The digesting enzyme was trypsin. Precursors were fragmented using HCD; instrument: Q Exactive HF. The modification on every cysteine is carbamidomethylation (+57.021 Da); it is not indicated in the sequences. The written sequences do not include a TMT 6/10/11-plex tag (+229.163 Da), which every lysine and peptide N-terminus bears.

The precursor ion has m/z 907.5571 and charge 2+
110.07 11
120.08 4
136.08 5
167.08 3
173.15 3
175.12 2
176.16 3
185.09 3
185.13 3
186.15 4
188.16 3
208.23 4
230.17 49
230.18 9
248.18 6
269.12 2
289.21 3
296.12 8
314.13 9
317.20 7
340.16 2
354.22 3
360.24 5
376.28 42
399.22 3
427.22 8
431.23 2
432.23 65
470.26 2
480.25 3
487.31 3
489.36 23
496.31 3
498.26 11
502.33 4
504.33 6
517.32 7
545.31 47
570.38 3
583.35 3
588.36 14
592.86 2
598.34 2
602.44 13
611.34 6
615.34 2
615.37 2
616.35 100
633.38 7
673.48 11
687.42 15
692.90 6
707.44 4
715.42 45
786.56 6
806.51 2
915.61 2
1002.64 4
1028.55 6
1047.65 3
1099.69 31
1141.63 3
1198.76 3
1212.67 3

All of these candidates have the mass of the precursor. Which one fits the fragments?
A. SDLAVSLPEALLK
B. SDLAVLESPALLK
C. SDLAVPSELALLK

Answer: C, SDLAVPSELALLK.

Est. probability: 99%
Interpreted peaks:
m/z 167.08: internal PS-H2O
m/z 185.09: internal PS
m/z 185.13: internal LA
m/z 230.17: tag ion
m/z 289.21: a1
m/z 296.12: internal PSE-H2O
m/z 314.13: internal PSE
m/z 317.20: b1
m/z 376.28: y1
m/z 399.22: internal DLAV
m/z 427.22: internal PSEL
m/z 432.23: b2
m/z 489.36: y2
m/z 498.26: internal PSELA
m/z 517.32: a3
m/z 545.31: b3
m/z 588.36: a4
m/z 598.34: b4-H2O
m/z 602.44: y3
m/z 611.34: internal PSELAL
m/z 616.35: b4
m/z 673.48: y4
m/z 687.42: a5
m/z 715.42: b5
m/z 786.56: y5
m/z 915.61: y6
m/z 1002.64: y7
m/z 1028.55: b8
m/z 1099.69: y8
m/z 1141.63: b9
m/z 1198.76: y9
m/z 1212.67: b10